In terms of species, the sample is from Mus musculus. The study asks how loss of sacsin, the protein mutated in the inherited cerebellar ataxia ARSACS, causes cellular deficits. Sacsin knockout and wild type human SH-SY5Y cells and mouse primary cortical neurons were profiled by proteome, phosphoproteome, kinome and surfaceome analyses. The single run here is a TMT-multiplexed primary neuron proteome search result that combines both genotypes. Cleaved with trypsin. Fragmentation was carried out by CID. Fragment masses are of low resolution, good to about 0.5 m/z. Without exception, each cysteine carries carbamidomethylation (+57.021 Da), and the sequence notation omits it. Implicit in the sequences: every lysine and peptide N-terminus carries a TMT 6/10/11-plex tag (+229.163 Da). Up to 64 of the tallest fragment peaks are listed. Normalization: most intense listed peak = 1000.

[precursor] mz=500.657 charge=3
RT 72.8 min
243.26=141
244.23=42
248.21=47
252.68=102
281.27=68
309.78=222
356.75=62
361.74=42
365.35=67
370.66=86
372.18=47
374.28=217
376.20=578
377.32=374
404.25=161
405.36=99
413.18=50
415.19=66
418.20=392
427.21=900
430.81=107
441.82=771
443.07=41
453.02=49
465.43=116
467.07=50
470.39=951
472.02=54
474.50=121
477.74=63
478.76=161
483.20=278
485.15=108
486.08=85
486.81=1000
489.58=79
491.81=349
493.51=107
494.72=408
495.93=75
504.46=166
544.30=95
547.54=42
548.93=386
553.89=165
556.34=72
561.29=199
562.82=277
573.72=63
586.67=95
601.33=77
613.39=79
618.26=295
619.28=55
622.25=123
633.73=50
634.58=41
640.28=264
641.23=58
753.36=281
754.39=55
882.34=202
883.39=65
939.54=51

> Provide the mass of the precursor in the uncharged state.
The value is 1498.949 Da, the product of (m/z − 1.00728) and 3.

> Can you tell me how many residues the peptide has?
Number of residues: 10.

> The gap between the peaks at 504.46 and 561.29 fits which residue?
The step is 56.83; glycine (G) has residue mass 57.02 and matches it.

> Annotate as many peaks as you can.
y_1 +K = 376.20, y_2 +Q = 504.46, y_2^2 = 252.68, y_3 +G = 561.29, y_3^2 = 281.27, y_4 +G = 618.26, y_4^2 = 309.78, y_5^2 +E = 374.28, y_6^2 +L = 430.81, b_4 = 640.28, b_5 +L = 753.36, b_6 +E = 882.34, b_6^2 = 441.82, b_7 +G = 939.54, b_7^2 = 470.39, b_9^2 +GQ = 562.82, y_4-NH3 = 601.33, b_4-H2O = 622.25, b_9-H2O^2 = 553.89, y_3-NH3 or y_8^2 = 544.30, prec-H2O^3 = 494.72, y_4 M+1 = 619.28, b_4 M+1 = 641.23, b_5 M+1 = 754.39, b_6 M+1 = 883.39

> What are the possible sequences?
- ALLILEGGQK (confidence 0.99)